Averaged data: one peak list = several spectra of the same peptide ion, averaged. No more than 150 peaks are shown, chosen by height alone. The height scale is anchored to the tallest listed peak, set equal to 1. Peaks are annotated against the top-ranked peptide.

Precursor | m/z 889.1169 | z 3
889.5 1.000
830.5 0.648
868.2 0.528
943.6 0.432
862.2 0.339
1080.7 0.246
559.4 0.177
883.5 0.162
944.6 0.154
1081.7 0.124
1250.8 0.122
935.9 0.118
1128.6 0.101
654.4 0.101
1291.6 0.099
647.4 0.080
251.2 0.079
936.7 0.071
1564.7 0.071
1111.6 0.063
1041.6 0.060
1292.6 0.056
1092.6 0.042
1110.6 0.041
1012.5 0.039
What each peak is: y(5) (559.4), y(8) +LAS (830.5), y(9) +L (943.6), y(10) +H (1080.7), y(12) +GL (1250.8), y(19)^2+ (935.9), b(5) (654.4), b(10) (1041.6), b(11) +S (1128.6), b(17)^2+ (862.2), b(11)-18 (1110.6), b(11)-17 (1111.6), y(9) isotope (944.6), y(10) isotope (1081.7)
Peptide: [Acetyl]-AM[Oxidation]QQHAASASSSSLGLHLLASPSSIR
How sure: good
Mods: acetylation on the N-terminus and oxidation on M2; Share of listed intensity explained: 55%; Backbone bonds with an ion: 9 of 25; Order taken from the database: A1-H5, S8-S10, S12-L14, G15-L16, L19-S21, P22-R26

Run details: The sample was obtained from Zea mays. Acquired with HCD fragmentation. Expect fragment mass errors of up to 0.5 m/z.